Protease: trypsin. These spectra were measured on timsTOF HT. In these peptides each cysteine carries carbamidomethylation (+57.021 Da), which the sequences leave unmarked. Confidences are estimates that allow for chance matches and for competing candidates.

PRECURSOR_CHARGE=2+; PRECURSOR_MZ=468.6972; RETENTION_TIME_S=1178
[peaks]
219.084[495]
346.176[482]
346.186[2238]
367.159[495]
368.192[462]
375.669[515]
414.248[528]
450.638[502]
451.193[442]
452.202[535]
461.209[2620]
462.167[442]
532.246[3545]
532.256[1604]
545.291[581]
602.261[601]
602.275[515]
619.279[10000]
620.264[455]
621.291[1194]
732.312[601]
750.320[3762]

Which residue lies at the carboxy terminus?
That is arginine (R).

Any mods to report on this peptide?
No, none.

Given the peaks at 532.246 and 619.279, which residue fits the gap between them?
The residue matching the gap of 87.033 is serine (S), residue mass 87.032.

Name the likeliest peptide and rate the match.
ADMSADGGGR
Chance of being right: 0.99
Lower-ranked matches: none

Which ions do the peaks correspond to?
m/z 346.186: y4
m/z 375.669: y8^2
m/z 461.209: y5
m/z 532.246: y6
m/z 602.261: y7-NH3
m/z 619.279: y7
m/z 732.312: y8-H2O
m/z 750.320: y8

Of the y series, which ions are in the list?
y4, y5, y6, y7 and y8.

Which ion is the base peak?
m/z 619.279 is identified as y7, representing the last 7 residues (SADGGGR), charge 1+.